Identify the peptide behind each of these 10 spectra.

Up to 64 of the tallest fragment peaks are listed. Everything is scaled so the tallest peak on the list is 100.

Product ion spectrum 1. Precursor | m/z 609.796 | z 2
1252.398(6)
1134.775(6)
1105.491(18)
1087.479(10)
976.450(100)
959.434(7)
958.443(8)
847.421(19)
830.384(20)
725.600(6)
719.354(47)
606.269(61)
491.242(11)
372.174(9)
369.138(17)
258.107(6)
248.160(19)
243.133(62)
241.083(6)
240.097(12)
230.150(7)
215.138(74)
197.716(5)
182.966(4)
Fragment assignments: 976.450 [y8+] | 215.138 [a2+] | 243.133 [b2+] | 606.269 [y5+] | 719.354 [y6+] | 830.384 [y7-NH3+] | 847.421 [y7+] | 248.160 [y2+] | 1105.491 [y9+] | 240.097 [int. EQ-H2O] | 491.242 [y4+] | 1087.479 [y9-H2O+] | 372.174 [b3+] | 958.443 [y8-H2O+] | 959.434 [y8-NH3+] | 230.150 [y2-H2O+] | 258.107 [int. EQ]
ID: LEEQLDNETK
Conf.: 0.99
Theoretical neutral mass: 1217.5776 Da; Backbone bonds with an ion: 7 of 9; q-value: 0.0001; Organism: Homo sapiens; Precursor neutral mass: 1217.577 Da; Peptide ends: one end was not made by the enzyme; Order not shown by the fragments: N7-E8, T9-K10

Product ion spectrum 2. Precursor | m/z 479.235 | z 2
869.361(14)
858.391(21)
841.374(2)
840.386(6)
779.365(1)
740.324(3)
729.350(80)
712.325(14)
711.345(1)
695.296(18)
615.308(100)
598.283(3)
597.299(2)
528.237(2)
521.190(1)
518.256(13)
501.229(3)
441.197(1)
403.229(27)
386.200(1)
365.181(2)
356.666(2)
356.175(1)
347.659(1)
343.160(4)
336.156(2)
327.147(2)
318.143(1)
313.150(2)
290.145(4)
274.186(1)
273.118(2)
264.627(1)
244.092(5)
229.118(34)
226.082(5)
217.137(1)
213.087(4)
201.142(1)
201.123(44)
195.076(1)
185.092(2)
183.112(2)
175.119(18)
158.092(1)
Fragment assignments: 615.308 [y5+] | 729.350 [y6+] | 201.123 [a2+] | 229.118 [b2+] | 403.229 [y3+] | 858.391 [y7+] | 175.119 [y1+] | 712.325 [y6-NH3+] | 518.256 [y4+] | 840.386 [y7-H2O+] | 244.092 [int. EN] | 226.082 [int. EN-H2O] | 343.160 [b3+] | 213.087 [int. PD] | 290.145 [y2+] | 598.283 [y5-NH3+] | 501.229 [y4-NH3+] | 356.666 [y6-NH3++] | 365.181 [y6++] | 841.374 [y7-NH3+] | 597.299 [y5-H2O+] | 273.118 [y2-NH3+] | 185.092 [int. PD-CO] | 441.197 [int. PDLD] | 711.345 [y6-H2O+] | 386.200 [y3-NH3+] | 356.175 [y6-H2O++] | 158.092 [y1-NH3+]
ID: VENPDLDR
Conf.: 0.99
Theoretical neutral mass: 956.4563 Da; Backbone bonds with an ion: 7 of 7; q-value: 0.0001; Organism: Homo sapiens; Precursor neutral mass: 956.455 Da; Peptide ends: one end was not made by the enzyme; Order not shown by the fragments: none

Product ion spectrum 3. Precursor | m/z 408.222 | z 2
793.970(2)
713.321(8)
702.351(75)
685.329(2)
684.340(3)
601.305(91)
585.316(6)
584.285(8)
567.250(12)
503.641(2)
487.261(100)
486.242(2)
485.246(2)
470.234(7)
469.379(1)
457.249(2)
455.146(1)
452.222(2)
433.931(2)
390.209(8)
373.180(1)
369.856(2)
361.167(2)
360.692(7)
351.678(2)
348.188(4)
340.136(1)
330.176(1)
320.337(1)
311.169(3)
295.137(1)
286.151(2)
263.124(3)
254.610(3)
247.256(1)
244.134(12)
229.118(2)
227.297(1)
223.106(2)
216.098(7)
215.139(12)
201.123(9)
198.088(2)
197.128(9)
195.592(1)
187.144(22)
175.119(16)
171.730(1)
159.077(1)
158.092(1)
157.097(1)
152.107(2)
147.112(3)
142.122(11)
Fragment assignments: 487.261 [y4+] | 601.305 [y5+] | 702.351 [y6+] | 187.144 [a2+] | 175.119 [y1+] | 244.134 [y4++] | 215.139 [b2+] | 197.128 [b2-H2O+] | 390.209 [y3+] | 216.098 [int. TN] | 470.234 [y4-NH3+] | 311.169 [b3-H2O+] | 684.340 [y6-H2O+] | 198.088 [int. TN-H2O] | 685.329 [y6-NH3+] | 286.151 [y2-NH3+] | 351.678 [y6++] | 373.180 [y3-NH3+] | 158.092 [y1-NH3+]
ID: ITNPSQR
Conf.: 0.99
Theoretical neutral mass: 814.4297 Da; Backbone bonds with an ion: 5 of 6; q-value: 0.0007; Organism: Homo sapiens; Precursor neutral mass: 814.429 Da; Peptide ends: one end was not made by the enzyme; Order not shown by the fragments: S5-Q6

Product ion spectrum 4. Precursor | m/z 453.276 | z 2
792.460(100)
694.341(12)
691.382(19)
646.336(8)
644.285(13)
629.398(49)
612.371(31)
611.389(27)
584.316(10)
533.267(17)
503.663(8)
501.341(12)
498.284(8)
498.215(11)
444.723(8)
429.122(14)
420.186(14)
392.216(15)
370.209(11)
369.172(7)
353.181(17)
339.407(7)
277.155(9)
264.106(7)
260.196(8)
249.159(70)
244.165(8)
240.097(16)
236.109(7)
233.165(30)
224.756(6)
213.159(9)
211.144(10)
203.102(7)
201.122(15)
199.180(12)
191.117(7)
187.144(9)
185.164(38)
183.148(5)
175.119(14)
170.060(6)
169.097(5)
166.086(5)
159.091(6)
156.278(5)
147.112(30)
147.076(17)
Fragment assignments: 792.460 [y6+] | 249.159 [a2+] | 629.398 [y5+] | 612.371 [y5-NH3+] | 147.112 [y1+] | 533.267 [b4+] | 420.186 [int. YQQ] | 501.341 [y4+] | 370.209 [int. QQL] | 277.155 [b2+] | 260.196 [y2+]
ID: IYQQLIK
Conf.: 0.99
Theoretical neutral mass: 904.5382 Da; Backbone bonds with an ion: 6 of 6; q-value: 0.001; Organism: Homo sapiens; Precursor neutral mass: 904.537 Da; Peptide ends: one end was not made by the enzyme; Order not shown by the fragments: none

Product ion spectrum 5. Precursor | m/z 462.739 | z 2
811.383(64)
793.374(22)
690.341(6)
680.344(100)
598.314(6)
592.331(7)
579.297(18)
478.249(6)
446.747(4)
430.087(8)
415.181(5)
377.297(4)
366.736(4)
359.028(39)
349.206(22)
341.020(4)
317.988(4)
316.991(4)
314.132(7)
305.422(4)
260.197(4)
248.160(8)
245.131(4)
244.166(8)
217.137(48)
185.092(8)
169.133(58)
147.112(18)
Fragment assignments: 680.344 [y6+] | 811.383 [y7+] | 217.137 [a2+] | 793.374 [y7-H2O+] | 349.206 [y3+] | 579.297 [y5+] | 147.112 [y1+] | 248.160 [y2+] | 478.249 [y4+] | 245.131 [b2+]
ID: IMTTETTK
Conf.: 0.99
Theoretical neutral mass: 923.4634 Da; Backbone bonds with an ion: 7 of 7; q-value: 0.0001; Organism: Homo sapiens; Precursor neutral mass: 923.463 Da; Peptide ends: one end was not made by the enzyme; Order not shown by the fragments: none

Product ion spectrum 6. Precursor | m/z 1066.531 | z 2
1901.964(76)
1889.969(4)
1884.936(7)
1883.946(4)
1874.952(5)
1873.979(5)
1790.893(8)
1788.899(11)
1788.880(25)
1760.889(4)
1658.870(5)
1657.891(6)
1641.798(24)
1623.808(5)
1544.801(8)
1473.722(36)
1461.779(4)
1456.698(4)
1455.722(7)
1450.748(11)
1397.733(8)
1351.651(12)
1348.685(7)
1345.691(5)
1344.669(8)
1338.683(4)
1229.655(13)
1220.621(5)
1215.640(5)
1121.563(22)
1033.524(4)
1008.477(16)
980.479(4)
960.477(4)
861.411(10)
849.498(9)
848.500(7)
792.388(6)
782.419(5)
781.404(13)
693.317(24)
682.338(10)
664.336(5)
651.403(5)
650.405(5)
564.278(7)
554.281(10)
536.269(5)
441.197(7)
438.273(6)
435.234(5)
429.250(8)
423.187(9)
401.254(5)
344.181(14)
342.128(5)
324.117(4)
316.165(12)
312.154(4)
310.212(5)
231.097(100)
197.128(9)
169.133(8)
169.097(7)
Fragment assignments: 231.097 [y2+] | 1901.964 [b17+] | 1473.722 [b13+] | 1788.880 [b16+] | 693.317 [int. PTHVEE] | 1641.798 [b15+] | 344.181 [y3+] | 781.404 [b7+] | 316.165 [int. PAF] | 1351.651 [y12+] | 554.281 [b5+] | 682.338 [b6+] | 197.128 [int. PV] | 423.187 [b4-H2O+] | 169.133 [int. PV-CO] | 1344.669 [b12+] | 429.250 [int. PAFL] | 1455.722 [b13-H2O+] | 169.097 [int. PA] | 564.278 [int. PTHVE] | 441.197 [b4+] | 1884.936 [b17-NH3+] | 438.273 [int. PVLQ] | 1623.808 [b15-H2O+] | 1215.640 [b11+] | 310.212 [int. PVL] | 536.269 [b5-H2O+] | 435.234 [int. VPTH] | 664.336 [b6-H2O+] | 1873.979 [a17+] | 342.128 [b3+] | 1883.946 [b17-H2O+] | 1760.889 [a16+] | 312.154 [int. DPV] | 1456.698 [b13-NH3+] | 324.117 [b3-H2O+]
ID: EDPVLQVPTHVEEPAFLPD
Conf.: 0.99
Theoretical neutral mass: 2131.0474 Da; Backbone bonds with an ion: 11 of 18; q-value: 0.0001; Organism: Homo sapiens; Precursor neutral mass: 2131.047 Da; Peptide ends: one end was not made by the enzyme; Order not shown by the fragments: E1-P3, P8-V11, P14-A15, P18-D19

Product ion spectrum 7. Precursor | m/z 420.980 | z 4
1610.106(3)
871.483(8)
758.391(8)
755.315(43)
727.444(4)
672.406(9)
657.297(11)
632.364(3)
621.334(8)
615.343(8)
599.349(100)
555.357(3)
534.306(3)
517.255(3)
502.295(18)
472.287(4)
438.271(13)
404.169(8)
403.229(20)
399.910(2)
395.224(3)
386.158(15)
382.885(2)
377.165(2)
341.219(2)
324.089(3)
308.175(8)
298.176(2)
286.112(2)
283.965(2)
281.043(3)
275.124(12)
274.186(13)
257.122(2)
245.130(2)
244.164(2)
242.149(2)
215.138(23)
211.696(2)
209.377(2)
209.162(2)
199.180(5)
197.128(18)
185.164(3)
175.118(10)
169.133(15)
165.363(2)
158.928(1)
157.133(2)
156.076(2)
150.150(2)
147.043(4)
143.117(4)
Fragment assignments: 386.158 [b3-H2O+] | 275.124 [b2+] | 175.118 [y1+] | 758.391 [y6+] | 621.334 [y5+] | 871.483 [y7+] | 404.169 [b3+] | 517.255 [b4+] | 534.306 [y9++]
ID: HHELPPVLHTTMLR
Conf.: 0.99
Theoretical neutral mass: 1679.8930 Da; Backbone bonds with an ion: 8 of 13; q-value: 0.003; Organism: Homo sapiens; Precursor neutral mass: 1679.891 Da; Peptide ends: one end was not made by the enzyme; Order not shown by the fragments: P6-V7, T10-L13

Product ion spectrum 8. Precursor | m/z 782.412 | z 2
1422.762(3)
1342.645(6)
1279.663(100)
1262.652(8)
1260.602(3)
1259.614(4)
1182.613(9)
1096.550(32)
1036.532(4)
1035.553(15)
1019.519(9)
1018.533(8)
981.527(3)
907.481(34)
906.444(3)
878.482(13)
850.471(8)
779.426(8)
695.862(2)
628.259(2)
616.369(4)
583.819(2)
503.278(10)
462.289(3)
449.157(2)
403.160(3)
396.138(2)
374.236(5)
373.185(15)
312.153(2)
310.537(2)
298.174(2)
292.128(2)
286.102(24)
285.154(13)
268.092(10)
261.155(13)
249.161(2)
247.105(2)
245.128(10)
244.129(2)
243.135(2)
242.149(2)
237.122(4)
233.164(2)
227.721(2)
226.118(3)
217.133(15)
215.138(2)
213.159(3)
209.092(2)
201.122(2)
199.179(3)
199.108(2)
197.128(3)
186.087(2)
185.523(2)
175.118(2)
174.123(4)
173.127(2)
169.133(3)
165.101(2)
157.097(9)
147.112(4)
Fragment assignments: 1279.663 [y11+] | 907.481 [y8+] | 373.185 [int. QPF] | 217.133 [int. PF-CO] | 1035.553 [y9+] | 285.154 [b3+] | 261.155 [y2+] | 503.278 [y4+] | 245.128 [int. PF] | 157.097 [b2+] | 1182.613 [y10+] | 850.471 [y7+] | 779.426 [y6+] | 1018.533 [y9-NH3+] | 1262.652 [y11-NH3+] | 374.236 [y3+] | 616.369 [y5+] | 147.112 [y1+] | 226.118 [int. QP] | 695.862 [y12-NH3++] | 215.138 [int. LE-CO] | 292.128 [int. GAY] | 186.087 [int. GQ] | 244.129 [y2-NH3+] | 243.135 [int. LE]
ID: VGQPFQGAYLEINK
Conf.: 0.99
Theoretical neutral mass: 1562.8093 Da; Backbone bonds with an ion: 12 of 13; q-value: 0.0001; Organism: Homo sapiens; Precursor neutral mass: 1562.809 Da; Peptide ends: one end was not made by the enzyme; Order not shown by the fragments: V1-G2

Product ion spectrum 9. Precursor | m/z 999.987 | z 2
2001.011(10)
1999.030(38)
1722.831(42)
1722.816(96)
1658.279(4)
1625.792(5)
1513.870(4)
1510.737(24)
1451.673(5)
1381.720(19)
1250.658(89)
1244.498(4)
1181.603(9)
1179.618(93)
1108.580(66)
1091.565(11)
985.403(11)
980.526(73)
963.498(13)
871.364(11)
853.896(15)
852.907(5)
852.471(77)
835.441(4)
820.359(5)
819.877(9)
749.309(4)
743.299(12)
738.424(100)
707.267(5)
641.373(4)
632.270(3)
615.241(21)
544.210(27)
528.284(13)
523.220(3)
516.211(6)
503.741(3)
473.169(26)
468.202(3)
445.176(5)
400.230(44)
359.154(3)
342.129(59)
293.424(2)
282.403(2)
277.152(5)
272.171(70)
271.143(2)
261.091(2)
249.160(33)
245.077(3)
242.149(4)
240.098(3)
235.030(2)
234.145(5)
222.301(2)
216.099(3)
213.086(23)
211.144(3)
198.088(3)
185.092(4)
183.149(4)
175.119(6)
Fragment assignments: 738.424 [y6+] | 1722.816 [y15+] | 1179.618 [y10+] | 1250.658 [y11+] | 852.471 [y7+] | 980.526 [y8+] | 272.171 [y2+] | 1108.580 [y9+] | 342.129 [int. PDE] | 400.230 [y3+] | 249.160 [a2+] | 544.210 [int. PDEMA] | 473.169 [int. PDEM] | 1510.737 [y13+] | 213.086 [int. PD] | 615.241 [int. PDEMAA] | 1381.720 [y12+] | 528.284 [y4+] | 963.498 [y8-NH3+] | 1091.565 [y9-NH3+] | 175.119 [y1+] | 1625.792 [y14+] | 277.152 [b2+] | 852.907 [y15-H2O++] | 820.359 [b7+] | 185.092 [int. PD-CO] | 183.149 [int. IP-CO] | 835.441 [y7-NH3+] | 641.373 [y5+] | 242.149 [int. LQ] | 749.309 [b6+] | 245.077 [int. DE] | 211.144 [int. IP] | 261.091 [int. EM]
ID: YIPDEMAAQQNPLQQPR
Conf.: 0.99
Theoretical neutral mass: 1997.9629 Da; Backbone bonds with an ion: 15 of 16; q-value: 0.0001; Organism: Homo sapiens; Precursor neutral mass: 1997.959 Da; Peptide ends: one end was not made by the enzyme; Order not shown by the fragments: Y1-I2

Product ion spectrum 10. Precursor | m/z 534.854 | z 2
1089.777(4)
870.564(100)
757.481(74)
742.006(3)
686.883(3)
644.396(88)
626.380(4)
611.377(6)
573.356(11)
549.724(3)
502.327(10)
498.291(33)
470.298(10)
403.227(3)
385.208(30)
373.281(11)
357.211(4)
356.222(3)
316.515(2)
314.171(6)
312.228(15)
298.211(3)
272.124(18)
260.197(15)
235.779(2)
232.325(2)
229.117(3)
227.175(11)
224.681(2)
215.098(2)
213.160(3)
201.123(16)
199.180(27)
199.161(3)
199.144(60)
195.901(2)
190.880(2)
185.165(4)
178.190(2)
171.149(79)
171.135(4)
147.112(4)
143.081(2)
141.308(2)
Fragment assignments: 870.564 [y8+] | 644.396 [y6+] | 171.149 [a2+] | 757.481 [y7+] | 199.144 [b2+] | 385.208 [int. IAAE] | 199.180 [int. II-CO] | 272.124 [int. AAE] | 260.197 [y2+] | 312.228 [b3+] | 373.281 [y3+] | 227.175 [int. II] | 573.356 [y5+] | 502.327 [y4+] | 314.171 [int. AEL] | 147.112 [y1+] | 185.165 [int. VI-CO] | 298.211 [int. IIA] | 213.160 [int. VI] | 143.081 [int. AA]
ID: VVIIAAELLK
Conf.: 0.99
Theoretical neutral mass: 1067.6954 Da; Backbone bonds with an ion: 8 of 9; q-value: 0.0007; Organism: Homo sapiens; Precursor neutral mass: 1067.693 Da; Peptide ends: one end was not made by the enzyme; Order not shown by the fragments: none

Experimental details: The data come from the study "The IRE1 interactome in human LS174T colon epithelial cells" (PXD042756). In terms of species, the sample is from Homo sapiens. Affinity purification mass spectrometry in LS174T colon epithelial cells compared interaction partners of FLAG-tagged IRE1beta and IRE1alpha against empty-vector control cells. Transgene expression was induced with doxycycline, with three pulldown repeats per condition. Proteolysis was carried out with trypsin. Spectrometer: Q Exactive. Note that fragments of known charge are reported as if singly charged.